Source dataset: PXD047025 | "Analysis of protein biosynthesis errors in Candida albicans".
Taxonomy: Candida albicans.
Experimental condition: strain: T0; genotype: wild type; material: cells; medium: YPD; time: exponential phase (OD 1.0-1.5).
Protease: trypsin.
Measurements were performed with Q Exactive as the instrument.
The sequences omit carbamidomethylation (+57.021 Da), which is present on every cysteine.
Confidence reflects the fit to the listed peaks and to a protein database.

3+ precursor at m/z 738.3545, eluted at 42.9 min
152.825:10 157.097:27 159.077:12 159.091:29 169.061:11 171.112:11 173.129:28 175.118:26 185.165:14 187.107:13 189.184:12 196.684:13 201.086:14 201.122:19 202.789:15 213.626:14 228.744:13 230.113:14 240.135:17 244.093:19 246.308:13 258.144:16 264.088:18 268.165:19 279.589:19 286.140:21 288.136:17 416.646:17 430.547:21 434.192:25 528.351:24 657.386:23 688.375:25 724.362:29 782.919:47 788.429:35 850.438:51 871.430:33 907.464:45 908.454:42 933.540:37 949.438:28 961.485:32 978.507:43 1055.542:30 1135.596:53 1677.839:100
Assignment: GVEWTEQTM[+15.9949]SDYLENPK[+42.0470]K [35%]
Precursor neutral mass: 2212.042 Da
Identified fragments: b2 = 157.097, W immonium = 159.091, a3 = 258.144, b3 = 286.140, y4 = 528.351, y5 = 657.386, y14 2+ = 871.430, y7 = 933.540, y9 = 1135.596, y14-CH4SO = 1677.839